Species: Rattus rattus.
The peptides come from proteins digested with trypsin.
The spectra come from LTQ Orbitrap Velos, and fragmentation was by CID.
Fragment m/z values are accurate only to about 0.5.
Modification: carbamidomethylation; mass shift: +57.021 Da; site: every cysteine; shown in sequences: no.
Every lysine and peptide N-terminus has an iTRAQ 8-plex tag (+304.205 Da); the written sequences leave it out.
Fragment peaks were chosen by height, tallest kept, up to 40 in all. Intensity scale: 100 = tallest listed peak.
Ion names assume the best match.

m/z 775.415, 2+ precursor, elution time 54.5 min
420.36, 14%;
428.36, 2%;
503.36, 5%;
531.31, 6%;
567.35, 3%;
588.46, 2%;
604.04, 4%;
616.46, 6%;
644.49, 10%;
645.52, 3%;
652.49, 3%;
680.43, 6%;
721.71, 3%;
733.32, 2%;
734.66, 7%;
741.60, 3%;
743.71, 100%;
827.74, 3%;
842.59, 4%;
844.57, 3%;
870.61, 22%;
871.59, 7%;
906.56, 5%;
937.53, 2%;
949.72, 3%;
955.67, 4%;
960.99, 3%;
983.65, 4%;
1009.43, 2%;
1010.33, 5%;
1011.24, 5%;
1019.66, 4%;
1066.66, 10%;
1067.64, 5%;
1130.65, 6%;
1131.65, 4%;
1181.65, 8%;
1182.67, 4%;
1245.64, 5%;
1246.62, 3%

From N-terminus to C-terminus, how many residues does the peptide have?
Its length is 11 residues.

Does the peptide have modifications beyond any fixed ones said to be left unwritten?
Yes, oxidation on M2.

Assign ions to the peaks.
y5+ at 531.31, y6+ +L at 644.49, y8+ +PE at 870.61, y9+ +L at 983.65, y10+ +M(+15.99) at 1130.65, b1+ +D at 420.36, b2+ +M(+15.99) at 567.35, b3+ +L at 680.43, b5+ +PE at 906.56, b6+ +L at 1019.66, a3+ at 652.49, y6+ 13C at 645.52, y8+ 13C at 871.59, y10+ 13C at 1131.65

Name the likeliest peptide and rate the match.
DM(+15.99)LPELPSATR, 99%

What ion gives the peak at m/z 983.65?
For m/z 983.65, the assignment is y9+: the last 9 residues (LPELPSATR), charge 1+.